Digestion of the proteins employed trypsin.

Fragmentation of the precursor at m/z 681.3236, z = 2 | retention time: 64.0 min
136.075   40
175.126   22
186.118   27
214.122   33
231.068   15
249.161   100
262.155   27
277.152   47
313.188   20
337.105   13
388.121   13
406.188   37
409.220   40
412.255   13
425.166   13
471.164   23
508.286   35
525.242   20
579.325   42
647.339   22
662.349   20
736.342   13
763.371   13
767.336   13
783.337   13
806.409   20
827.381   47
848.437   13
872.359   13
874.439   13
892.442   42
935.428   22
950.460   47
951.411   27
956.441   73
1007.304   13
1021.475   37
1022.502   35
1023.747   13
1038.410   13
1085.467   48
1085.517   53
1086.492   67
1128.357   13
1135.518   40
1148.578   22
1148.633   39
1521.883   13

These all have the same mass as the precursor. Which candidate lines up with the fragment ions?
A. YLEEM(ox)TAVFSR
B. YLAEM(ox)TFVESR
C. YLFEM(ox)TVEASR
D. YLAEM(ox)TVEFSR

YLEEM(ox)TAVFSR, labeled A. Matched b and y fragment ions: 7 for A, 2 for B, 3 for C and 3 for D.

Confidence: almost certain, 99%
Labelled peaks: 136.075: imm. Y; 249.161: a2; 262.155: y2; 277.152: b2; 409.220: y3; 508.286: y4; 579.325: y5; 662.349: y6-H2O; 783.337: b6; 935.428: b8-H2O; 956.441: y8